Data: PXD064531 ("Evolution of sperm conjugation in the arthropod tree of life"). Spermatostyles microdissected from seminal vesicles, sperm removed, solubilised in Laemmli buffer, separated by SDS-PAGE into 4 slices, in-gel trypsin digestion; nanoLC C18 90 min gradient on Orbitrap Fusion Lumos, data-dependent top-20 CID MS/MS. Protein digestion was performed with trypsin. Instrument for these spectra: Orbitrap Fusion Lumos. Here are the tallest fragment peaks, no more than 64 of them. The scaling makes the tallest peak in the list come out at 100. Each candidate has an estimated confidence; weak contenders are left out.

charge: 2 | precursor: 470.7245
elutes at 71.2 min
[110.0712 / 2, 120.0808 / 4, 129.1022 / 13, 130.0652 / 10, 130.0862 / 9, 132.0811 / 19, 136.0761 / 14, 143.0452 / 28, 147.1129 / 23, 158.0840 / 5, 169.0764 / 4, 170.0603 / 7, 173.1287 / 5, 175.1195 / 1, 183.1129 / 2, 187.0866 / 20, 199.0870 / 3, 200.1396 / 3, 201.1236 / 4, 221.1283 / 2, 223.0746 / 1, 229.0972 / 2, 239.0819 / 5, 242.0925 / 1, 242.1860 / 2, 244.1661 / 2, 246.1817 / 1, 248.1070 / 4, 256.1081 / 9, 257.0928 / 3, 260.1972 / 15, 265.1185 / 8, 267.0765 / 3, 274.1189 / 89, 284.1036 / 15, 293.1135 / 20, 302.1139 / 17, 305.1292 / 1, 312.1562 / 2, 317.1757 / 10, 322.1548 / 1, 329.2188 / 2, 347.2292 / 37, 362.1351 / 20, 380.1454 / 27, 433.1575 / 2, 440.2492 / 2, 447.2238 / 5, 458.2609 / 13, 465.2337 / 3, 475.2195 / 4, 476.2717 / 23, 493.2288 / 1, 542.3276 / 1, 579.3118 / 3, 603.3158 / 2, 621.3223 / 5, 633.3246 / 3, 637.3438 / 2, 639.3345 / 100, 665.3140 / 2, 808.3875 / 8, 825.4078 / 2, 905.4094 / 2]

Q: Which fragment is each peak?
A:
mz,ion
147.11,y1
260.20,y2
347.23,y3
476.27,y4
639.33,y5
825.41,y6
302.11,b2
129.10,y1-H2O
130.09,y1-NH3
242.19,y2-H2O
329.22,y3-H2O
458.26,y4-H2O
621.32,y5-H2O
808.39,y6-NH3
284.10,b2-H2O
274.12,a2
173.13,internal-SL-CO
183.11,internal-SL-H2O
201.12,internal-SL
265.12,internal-YE-CO
293.11,internal-YE
362.14,internal-YES-H2O
380.15,internal-YES
493.23,internal-YESL
136.08,immonium Y

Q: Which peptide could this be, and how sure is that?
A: DWYESLK, secure

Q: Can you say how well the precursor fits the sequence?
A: The error is +0.7 ppm relative to the theoretical m/z of 470.7242.